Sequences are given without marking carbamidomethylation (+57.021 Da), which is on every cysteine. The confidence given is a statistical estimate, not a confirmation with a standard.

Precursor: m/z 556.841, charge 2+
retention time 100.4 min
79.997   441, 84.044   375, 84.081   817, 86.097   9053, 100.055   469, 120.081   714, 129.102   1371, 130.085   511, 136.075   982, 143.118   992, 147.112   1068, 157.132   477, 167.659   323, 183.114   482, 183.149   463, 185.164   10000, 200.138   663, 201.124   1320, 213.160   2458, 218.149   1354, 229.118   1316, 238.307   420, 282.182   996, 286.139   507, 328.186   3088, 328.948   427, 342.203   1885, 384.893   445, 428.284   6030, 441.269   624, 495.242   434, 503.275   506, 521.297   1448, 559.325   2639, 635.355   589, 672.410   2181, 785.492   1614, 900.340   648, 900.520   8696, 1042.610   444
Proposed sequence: VIDLIMPIAK [confident]
Modified residues: none; Calculated monoisotopic mass: 1111.6675 Da; Bond coverage: 7 of 9; Residues whose order the peaks leave open: V1-I2, P7-I8
Labelled peaks: {"84.081": "imm. K-NH3", "86.097": "imm. L/I", "129.102": "y1-H2O", "130.085": "y1-NH3", "147.112": "y1", "185.164": "a2", "200.138": "y2-H2O", "201.124": "y2-NH3", "213.160": "b2", "218.149": "y2", "229.118": "internal ID", "282.182": "internal PIA", "328.186": "b3", "342.203": "internal IDL", "428.284": "y4", "441.269": "b4", "559.325": "y5", "672.410": "y6", "785.492": "y7", "900.520": "y8"}

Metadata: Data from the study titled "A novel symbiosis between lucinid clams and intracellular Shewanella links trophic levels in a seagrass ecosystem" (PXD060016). Experimental condition: organism: Loripes orbiculatus with symbionts (Candidatus Thiodiazotropha taylori, Shewanella sp.); material: gill tissue; setting: intertidal seagrass sediment. Digest: trypsin. Mass spectrometer Q Exactive HF, fragmentation HCD.